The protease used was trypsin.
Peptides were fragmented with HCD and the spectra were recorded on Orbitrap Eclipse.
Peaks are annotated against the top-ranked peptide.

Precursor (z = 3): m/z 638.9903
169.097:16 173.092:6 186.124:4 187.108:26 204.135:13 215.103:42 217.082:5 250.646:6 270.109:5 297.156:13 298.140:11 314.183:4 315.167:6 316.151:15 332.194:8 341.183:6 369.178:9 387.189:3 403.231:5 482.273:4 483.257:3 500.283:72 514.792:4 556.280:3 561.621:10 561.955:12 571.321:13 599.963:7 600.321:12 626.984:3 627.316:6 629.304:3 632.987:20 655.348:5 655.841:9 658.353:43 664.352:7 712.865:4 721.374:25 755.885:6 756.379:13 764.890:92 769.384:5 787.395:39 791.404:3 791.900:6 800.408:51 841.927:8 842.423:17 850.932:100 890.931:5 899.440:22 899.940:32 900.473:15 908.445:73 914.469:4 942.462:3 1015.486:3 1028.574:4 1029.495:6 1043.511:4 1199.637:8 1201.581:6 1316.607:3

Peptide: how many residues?
Residue count: 19.

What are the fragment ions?
204.135 → y2 +GK
332.194 → y3 +Q
403.231 → y4 +A
500.283 → y5 +P
250.646 → y5++
571.321 → y6 +A
658.353 → y7 +S
787.395 → y8 +E
900.473 → y9 +L
1028.574 → y10 +K
514.792 → y10++
1199.637 → y12 +GN
600.321 → y12++
664.352 → y13++ +Q
721.374 → y14++ +N
764.890 → y15++ +S
800.408 → y16++ +A
850.932 → y17++ +T
908.445 → y18++ +D
215.103 → b2 +VD
316.151 → b3 +T
387.189 → b4 +A
1015.486 → b10
629.304 → b12++ +LE
186.124 → y2-H2O
314.183 → y3-H2O
315.167 → y3-NH3
483.257 → y5-NH3
769.384 → y8-H2O
655.348 → y13-H2O++
655.841 → y13-NH3++
712.865 → y14-NH3++
755.885 → y15-H2O++
756.379 → y15-NH3++
791.404 → y16-H2O++
791.900 → y16-NH3++
841.927 → y17-H2O++
842.423 → y17-NH3++
899.440 → y18-H2O++
899.940 → y18-NH3++
298.140 → b3-H2O
369.178 → b4-H2O
187.108 → a2
632.987 → precursor-H2O+++
169.097 → internal AP
173.092 → internal TA
217.082 → internal DT
297.156 → internal PAQ

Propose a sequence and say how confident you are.
- VDTASNQGNKLESAPAQGK 0.99

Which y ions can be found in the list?
y2, y3, y4, y5, y6, y7, y8, y9, y10, y12, y13, y14, y15, y16, y17 and y18.

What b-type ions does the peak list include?
b2, b3, b4, b10 and b12.

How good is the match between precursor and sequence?
The error is +2.5 ppm relative to the theoretical m/z of 638.9887.

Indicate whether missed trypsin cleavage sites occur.
1, C-terminal to K10.